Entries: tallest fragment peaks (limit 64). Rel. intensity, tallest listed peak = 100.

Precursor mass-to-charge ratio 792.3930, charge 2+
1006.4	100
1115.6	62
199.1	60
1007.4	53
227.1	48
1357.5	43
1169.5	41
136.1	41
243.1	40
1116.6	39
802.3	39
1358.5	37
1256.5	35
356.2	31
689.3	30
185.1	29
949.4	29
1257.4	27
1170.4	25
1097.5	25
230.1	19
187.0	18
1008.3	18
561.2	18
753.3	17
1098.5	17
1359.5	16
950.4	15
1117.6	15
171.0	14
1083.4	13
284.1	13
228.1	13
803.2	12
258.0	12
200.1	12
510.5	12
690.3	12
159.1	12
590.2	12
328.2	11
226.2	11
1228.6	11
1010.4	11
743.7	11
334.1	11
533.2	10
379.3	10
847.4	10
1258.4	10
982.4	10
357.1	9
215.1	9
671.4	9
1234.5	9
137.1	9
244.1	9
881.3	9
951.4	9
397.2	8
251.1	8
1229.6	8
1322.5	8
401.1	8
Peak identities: 185.1 (y(1) +R(+10)), 401.1 (y(3) +SE), 561.2 (y(4) +C(cam)), 689.3 (y(5) +Q), 802.3 (y(6) +I), 949.4 (y(7) +F), 1006.4 (y(8) +G), 1169.5 (y(9) +Y), 1256.5 (y(10) +S), 1357.5 (y(11) +T), 227.1 (b(2) +LL), 328.2 (b(3) +T), 397.2 (b(4)-H2O), 199.1 (a(2)), 136.1 (immonium Y), 690.3 (y(5) iso1), 803.2 (y(6) iso1), 950.4 (y(7) iso1), 1007.4 (y(8) iso1), 1170.4 (y(9) iso1), 1257.4 (y(10) iso1), 1358.5 (y(11) iso1)
Top candidate: LLTSYGFIQC(cam)SER(+10) - 99%
Modifications: carbamidomethylation on C10 and a heavy SILAC label on R13
Molecular formula: C63[13C]6H108N14[15N]4O22S
Calculated monoisotopic mass: 1582.7689 Da
Share of listed intensity explained: 53%
Backbone bonds with an ion: 10 of 12
From protein: Cold shock domain-containing protein E1 (CSDE1, O75534)
Location: 33-45

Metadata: Source species: Homo sapiens. Instrument = Orbitrap Fusion. Fragments were measured at unit resolution, so match them within 0.5 m/z.